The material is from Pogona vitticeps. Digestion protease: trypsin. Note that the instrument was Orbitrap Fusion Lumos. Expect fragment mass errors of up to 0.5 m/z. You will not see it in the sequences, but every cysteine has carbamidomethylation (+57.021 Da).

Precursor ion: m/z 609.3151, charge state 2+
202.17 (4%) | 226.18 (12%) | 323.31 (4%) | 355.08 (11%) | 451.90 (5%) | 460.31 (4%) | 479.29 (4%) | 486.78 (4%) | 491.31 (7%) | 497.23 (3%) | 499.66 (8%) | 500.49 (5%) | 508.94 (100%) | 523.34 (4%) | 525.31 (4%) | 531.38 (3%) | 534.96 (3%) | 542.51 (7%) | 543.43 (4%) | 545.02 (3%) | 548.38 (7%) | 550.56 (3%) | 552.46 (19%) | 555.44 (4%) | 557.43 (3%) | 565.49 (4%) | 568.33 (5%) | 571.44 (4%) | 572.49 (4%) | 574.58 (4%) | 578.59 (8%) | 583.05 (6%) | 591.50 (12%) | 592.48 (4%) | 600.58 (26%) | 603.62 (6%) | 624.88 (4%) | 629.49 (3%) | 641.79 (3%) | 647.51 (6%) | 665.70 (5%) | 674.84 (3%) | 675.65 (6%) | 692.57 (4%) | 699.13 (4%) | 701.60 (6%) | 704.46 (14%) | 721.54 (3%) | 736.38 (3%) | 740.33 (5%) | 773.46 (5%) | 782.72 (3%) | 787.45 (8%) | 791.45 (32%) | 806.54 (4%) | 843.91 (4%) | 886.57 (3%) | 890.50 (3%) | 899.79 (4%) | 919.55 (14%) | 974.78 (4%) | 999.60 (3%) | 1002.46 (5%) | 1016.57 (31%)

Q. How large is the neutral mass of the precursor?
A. Applying (m/z − 1.00728) × 2 yields 1216.616 Da.

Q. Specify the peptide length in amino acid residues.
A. It contains 12 residues.

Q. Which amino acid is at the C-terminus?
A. That is arginine (R).

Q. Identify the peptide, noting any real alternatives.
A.
  NSPQSGGSLKSR (99%)

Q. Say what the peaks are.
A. 508.94 = y10²⁺ | 791.45 = y8 | 1016.57 = y10 | 600.58 = prec-H2O²⁺ | 552.46 = y11²⁺ | 919.55 = y9 | 704.46 = y7 | 647.51 = y6 | 773.46 = y8-H2O | 202.17 = b2 | 571.44 = b6 | 460.31 = y9²⁺ | 629.49 = y6-H2O | 497.23 = b5-NH3 | 999.60 = y10-NH3

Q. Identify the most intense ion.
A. The signal at m/z 508.94 is annotated y10²⁺: the last 10 residues (PQSGGSLKSR), charge 2+.